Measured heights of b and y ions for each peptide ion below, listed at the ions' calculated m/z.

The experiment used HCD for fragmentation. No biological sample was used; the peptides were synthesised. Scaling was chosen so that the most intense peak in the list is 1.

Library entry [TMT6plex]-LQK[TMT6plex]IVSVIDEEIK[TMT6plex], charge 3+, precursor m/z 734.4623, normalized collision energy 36
343.254, Intensität 0.17 (b1+)
376.276, Intensität 0.59 (y1+)
414.789, Intensität 0.33 (b3++)
471.331, Intensität 0.66 (b4++)
489.360, Intensität 0.39 (y2+)
520.865, Intensität 0.81 (b5++)
564.381, Intensität 1.00 (b6++)
613.915, Intensität 0.81 (b7++)
618.402, Intensität 0.27 (y3+)
670.458, Intensität 0.45 (b8++)
727.971, Intensität 0.87 (b9++)
747.445, Intensität 0.54 (y4+)
792.492, Intensität 0.31 (b10++)
828.571, Intensität 0.04 (b3+)
857.014, Intensität 0.49 (b11++)
862.472, Intensität 0.68 (y5+)
866.037, Intensität 0.06 (y11++)
913.556, Intensität 0.13 (b12++)
930.066, Intensität 0.16 (y12++)
941.655, Intensität 0.06 (b4+)
975.556, Intensität 0.48 (y6+)
1040.723, Intensität 0.08 (b5+)
1074.624, Intensität 0.15 (y7+)
1127.755, Intensität 0.07 (b6+)
1161.656, Intensität 0.45 (y8+)
1226.824, Intensität 0.05 (b7+)
1260.725, Intensität 0.17 (y9+)
1339.908, Intensität 0.03 (b8+)
1373.809, Intensität 0.07 (y10+)
1454.935, Intensität 0.06 (b9+)
1583.977, Intensität 0.01 (b10+)
1713.020, Intensität 0.02 (b11+)

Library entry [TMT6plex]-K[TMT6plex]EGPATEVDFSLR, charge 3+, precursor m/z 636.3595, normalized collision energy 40
175.119, Intensität 0.58 (y1+)
288.203, Intensität 0.06 (y2+)
294.218, Intensität 0.09 (b1++)
358.739, Intensität 0.33 (b2++)
375.235, Intensität 0.07 (y3+)
387.250, Intensität 0.27 (b3++)
435.776, Intensität 0.10 (b4++)
471.295, Intensität 0.25 (b5++)
521.818, Intensität 0.23 (b6++)
522.303, Intensität 1.00 (y4+)
586.340, Intensität 0.58 (b7++)
587.428, Intensität 0.06 (b1+)
635.874, Intensität 0.16 (b8++)
637.330, Intensität 0.10 (y5+)
693.387, Intensität 0.86 (b9++)
716.471, Intensität 0.05 (b2+)
736.399, Intensität 0.17 (y6+)
766.922, Intensität 0.05 (b10++)
773.492, Intensität 0.03 (b3+)
810.438, Intensität 0.04 (b11++)
865.441, Intensität 0.07 (y7+)
966.489, Intensität 0.08 (y8+)
1037.526, Intensität 0.04 (y9+)
1134.579, Intensität 0.06 (y10+)
1171.672, Intensität 0.02 (b7+)
1191.600, Intensität 0.09 (y11+)
1320.643, Intensität 0.04 (y12+)

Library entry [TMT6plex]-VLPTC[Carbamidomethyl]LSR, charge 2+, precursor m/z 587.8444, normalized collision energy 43
175.119, Intensität 0.62 (y1+)
262.151, Intensität 0.11 (y2+)
329.239, Intensität 1.00 (b1+)
367.187, Intensität 0.02 (y6++)
375.235, Intensität 0.08 (y3+)
442.323, Intensität 0.69 (b2+)
535.266, Intensität 0.05 (y4+)
539.375, Intensität 0.02 (b3+)
636.313, Intensität 0.03 (y5+)
640.423, Intensität 0.13 (b4+)
733.366, Intensität 0.25 (y6+)
800.454, Intensität 0.09 (b5+)
846.450, Intensität 0.15 (y7+)
913.538, Intensität 0.01 (b6+)

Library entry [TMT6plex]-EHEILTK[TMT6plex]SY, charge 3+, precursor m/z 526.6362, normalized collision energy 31
182.081, Intensität 0.06 (y1+)
248.639, Intensität 0.14 (b2++)
269.113, Intensität 0.07 (y2+)
313.161, Intensität 1.00 (b3++)
359.213, Intensität 0.08 (b1+)
369.703, Intensität 0.54 (b4++)
426.245, Intensität 0.11 (b5++)
476.769, Intensität 0.03 (b6++)
496.272, Intensität 0.39 (b2+)
625.314, Intensität 0.96 (b3+)
626.371, Intensität 0.30 (y3+)
655.398, Intensität 0.06 (b7++)
698.914, Intensität 0.03 (b8++)
727.419, Intensität 0.91 (y4+)
738.398, Intensität 0.33 (b4+)
840.503, Intensität 0.70 (y5+)
851.482, Intensität 0.05 (b5+)
953.587, Intensität 0.10 (y6+)

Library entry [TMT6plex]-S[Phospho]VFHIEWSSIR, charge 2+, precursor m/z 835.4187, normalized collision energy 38
175.119, Intensität 0.99 (y1+)
288.203, Intensität 0.12 (y2+)
375.235, Intensität 0.14 (y3+)
397.169, Intensität 0.32 (b1+)
462.267, Intensität 0.29 (y4+)
511.749, Intensität 0.23 (b6++)
514.270, Intensität 0.21 (y8++)
643.305, Intensität 0.21 (b3+)
648.346, Intensität 1.00 (y5+)
780.364, Intensität 0.07 (b4+)
890.473, Intensität 0.64 (y7+)
1027.532, Intensität 0.63 (y8+)
1174.600, Intensität 0.45 (y9+)
1273.669, Intensität 0.25 (y10+)

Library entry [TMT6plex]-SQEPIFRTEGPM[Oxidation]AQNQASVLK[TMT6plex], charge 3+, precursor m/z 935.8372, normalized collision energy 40
317.202, Intensität 0.34 (b1+)
376.276, Intensität 1.00 (y1+)
445.261, Intensität 0.41 (b2+)
489.360, Intensität 0.73 (y2+)
544.309, Intensität 0.12 (b7++)
574.303, Intensität 0.90 (b3+)
588.428, Intensität 0.29 (y3+)
594.832, Intensität 0.04 (b8++)
659.354, Intensität 0.19 (b9++)
671.356, Intensität 0.15 (b4+)
675.460, Intensität 0.51 (y4+)
687.864, Intensität 0.11 (b10++)
736.391, Intensität 0.06 (b11++)
746.497, Intensität 0.41 (y5+)
784.440, Intensität 0.39 (b5+)
809.908, Intensität 0.03 (b12++)
874.556, Intensität 0.12 (y6+)
931.509, Intensität 0.24 (b6+)
966.478, Intensität 0.03 (b15++)
988.599, Intensität 0.16 (y7+)
1011.536, Intensität 0.02 (y16++)
1030.507, Intensität 0.03 (b16++)
1087.610, Intensität 0.03 (b7+)
1116.657, Intensität 0.07 (y8+)
1187.695, Intensität 0.08 (y9+)
1317.700, Intensität 0.09 (b9+)
1374.721, Intensität 0.03 (b10+)
1471.774, Intensität 0.01 (b11+)

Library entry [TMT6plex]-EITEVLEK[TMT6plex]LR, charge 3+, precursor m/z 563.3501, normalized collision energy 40
175.119, Intensität 0.58 (y1+)
288.203, Intensität 0.09 (y2+)
323.234, Intensität 0.26 (y3++)
359.213, Intensität 0.45 (b1+)
387.755, Intensität 0.04 (y4++)
444.297, Intensität 0.12 (y5++)
472.297, Intensität 0.27 (b2+)
493.832, Intensität 0.37 (y6++)
558.353, Intensität 0.06 (y7++)
573.345, Intensität 0.27 (b3+)
608.877, Intensität 0.18 (y8++)
645.461, Intensität 0.08 (y3+)
665.419, Intensität 0.38 (y9++)
700.924, Intensität 0.31 (b8++)
702.387, Intensität 1.00 (b4+)
757.466, Intensität 0.46 (b9++)
774.503, Intensität 0.15 (y4+)
801.456, Intensität 0.49 (b5+)
887.588, Intensität 0.21 (y5+)
914.540, Intensität 0.16 (b6+)
986.656, Intensität 0.13 (y6+)
1043.582, Intensität 0.16 (b7+)
1115.699, Intensität 0.11 (y7+)
1216.746, Intensität 0.18 (y8+)
1329.830, Intensität 0.06 (y9+)

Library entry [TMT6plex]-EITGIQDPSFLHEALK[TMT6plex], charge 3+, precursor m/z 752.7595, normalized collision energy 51
359.213, Intensität 0.97 (b1+)
376.276, Intensität 0.49 (y1+)
413.753, Intensität 0.01 (y5++)
472.297, Intensität 0.39 (b2+)
489.360, Intensität 0.19 (y2+)
560.397, Intensität 0.26 (y3+)
573.345, Intensität 0.36 (b3+)
587.345, Intensität 0.02 (y8++)
630.366, Intensität 1.00 (b4+)
689.440, Intensität 0.17 (y4+)
743.450, Intensität 0.27 (b5+)
826.498, Intensität 0.04 (y5+)
871.509, Intensität 0.09 (b6+)
986.536, Intensität 0.21 (b7+)

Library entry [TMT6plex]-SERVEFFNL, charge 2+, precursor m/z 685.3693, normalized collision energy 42
132.102, Intensität 0.09 (y1+)
246.145, Intensität 0.16 (y2+)
317.202, Intensität 0.14 (b1+)
351.211, Intensität 0.06 (b4++)
393.213, Intensität 0.04 (y3+)
415.732, Intensität 1.00 (b5++)
446.245, Intensität 0.27 (b2+)
489.266, Intensität 0.31 (b6++)
540.282, Intensität 0.01 (y4+)
562.801, Intensität 0.25 (b7++)
602.346, Intensität 0.06 (b3+)
619.822, Intensität 0.25 (b8++)
701.414, Intensität 0.02 (b4+)
830.457, Intensität 0.17 (b5+)
924.494, Intensität 0.08 (y7+)
977.525, Intensität 0.09 (b6+)
1053.536, Intensität 0.04 (y8+)
1124.594, Intensität 0.04 (b7+)
1238.637, Intensität 0.02 (b8+)

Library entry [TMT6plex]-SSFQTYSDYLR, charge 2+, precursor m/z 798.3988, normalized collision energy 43
175.119, Intensität 1.00 (y1+)
288.203, Intensität 0.13 (y2+)
317.202, Intensität 0.31 (b1+)
404.234, Intensität 0.41 (b2+)
451.266, Intensität 0.80 (y3+)
551.303, Intensität 0.33 (b3+)
566.293, Intensität 0.04 (y4+)
653.325, Intensität 0.04 (y5+)
679.361, Intensität 0.35 (b4+)
780.409, Intensität 0.19 (b5+)
816.389, Intensität 0.04 (y6+)
917.436, Intensität 0.03 (y7+)
943.472, Intensität 0.03 (b6+)
1030.504, Intensität 0.03 (b7+)
1045.495, Intensität 0.02 (y8+)
1145.531, Intensität 0.09 (b8+)
1192.563, Intensität 0.02 (y9+)

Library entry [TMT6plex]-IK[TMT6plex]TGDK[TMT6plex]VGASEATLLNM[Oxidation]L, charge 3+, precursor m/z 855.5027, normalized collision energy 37
279.137, Intensität 0.30 (y2+)
343.254, Intensität 0.10 (b1+)
350.760, Intensität 0.02 (b2++)
393.180, Intensität 0.16 (y3+)
401.284, Intensität 0.02 (b3++)
487.308, Intensität 0.16 (b5++)
506.264, Intensität 0.02 (y4+)
665.937, Intensität 0.12 (b6++)
700.512, Intensität 0.07 (b2+)
715.471, Intensität 0.14 (b7++)
743.982, Intensität 0.09 (b8++)
779.500, Intensität 0.16 (b9++)
887.538, Intensität 0.49 (b11++)
923.056, Intensität 0.51 (b12++)
973.580, Intensität 1.00 (b13++)
1030.122, Intensität 0.35 (b14++)
1086.664, Intensität 0.13 (b15++)
1111.627, Intensität 0.01 (y17++)
1143.685, Intensität 0.09 (b16++)